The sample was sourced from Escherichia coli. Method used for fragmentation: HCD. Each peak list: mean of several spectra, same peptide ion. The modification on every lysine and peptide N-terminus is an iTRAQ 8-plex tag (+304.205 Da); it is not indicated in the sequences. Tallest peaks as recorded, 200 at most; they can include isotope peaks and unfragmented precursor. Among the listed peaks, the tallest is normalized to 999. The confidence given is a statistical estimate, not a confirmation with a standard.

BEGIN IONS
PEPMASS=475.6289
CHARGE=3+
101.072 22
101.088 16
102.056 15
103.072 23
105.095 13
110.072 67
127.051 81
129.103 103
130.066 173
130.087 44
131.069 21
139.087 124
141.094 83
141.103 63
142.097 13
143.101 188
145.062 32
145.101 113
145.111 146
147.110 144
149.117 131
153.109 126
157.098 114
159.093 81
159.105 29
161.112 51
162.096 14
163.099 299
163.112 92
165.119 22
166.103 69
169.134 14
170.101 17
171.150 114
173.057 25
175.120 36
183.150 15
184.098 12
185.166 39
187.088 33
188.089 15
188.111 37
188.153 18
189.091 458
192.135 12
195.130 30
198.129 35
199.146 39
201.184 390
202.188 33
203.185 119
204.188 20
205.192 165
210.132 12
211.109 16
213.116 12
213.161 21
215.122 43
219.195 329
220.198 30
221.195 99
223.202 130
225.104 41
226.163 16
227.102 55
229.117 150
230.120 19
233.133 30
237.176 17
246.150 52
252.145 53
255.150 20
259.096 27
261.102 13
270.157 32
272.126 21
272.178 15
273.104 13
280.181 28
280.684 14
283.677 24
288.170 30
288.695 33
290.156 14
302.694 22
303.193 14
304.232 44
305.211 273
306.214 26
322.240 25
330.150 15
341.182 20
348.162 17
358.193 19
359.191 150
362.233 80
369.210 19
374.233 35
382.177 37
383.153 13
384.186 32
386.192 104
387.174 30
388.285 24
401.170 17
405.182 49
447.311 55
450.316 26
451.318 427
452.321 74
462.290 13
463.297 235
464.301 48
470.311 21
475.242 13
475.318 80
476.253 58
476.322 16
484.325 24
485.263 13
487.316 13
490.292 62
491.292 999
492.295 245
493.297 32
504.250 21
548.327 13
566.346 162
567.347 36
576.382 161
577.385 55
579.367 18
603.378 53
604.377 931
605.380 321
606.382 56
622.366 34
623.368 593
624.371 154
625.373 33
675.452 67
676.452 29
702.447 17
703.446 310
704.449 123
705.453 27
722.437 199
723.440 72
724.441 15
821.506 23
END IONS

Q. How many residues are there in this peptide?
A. Residue count: 7.

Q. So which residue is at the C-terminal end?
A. K (lysine).

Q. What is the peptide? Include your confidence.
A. WLVVGDK (prob. 0.99)

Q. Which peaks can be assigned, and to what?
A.
491.292 b1
604.377 b2
623.368 y3
451.318 y1
605.380 b2 M+1
703.446 b3
305.211 whole tag
492.295 b1 M+1
463.297 a1
722.437 y4
566.346 y2
576.382 a2
624.371 y3 M+1
704.449 b3 M+1
159.093 imm(W)
452.321 y1 M+1
723.440 y4 M+1
675.452 a3
606.382 b2 M+2
577.385 a2 M+1
464.301 a1 M+1
567.347 y2 M+1
625.373 y3 M+2
493.297 b1 M+2
676.452 a3 M+1
705.453 b3 M+2
306.214 whole tag M+1
283.677 y2++
821.506 y5
272.126 internal VGD
226.163 y1++
724.441 y4 M+2
548.327 y2-H2O

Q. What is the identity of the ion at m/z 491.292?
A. The peak at m/z 491.292 is b1: the first residue (W), charge 1+.

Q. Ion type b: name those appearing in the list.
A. b1, b2 and b3.

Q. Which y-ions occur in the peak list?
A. y1, y2, y3, y4 and y5.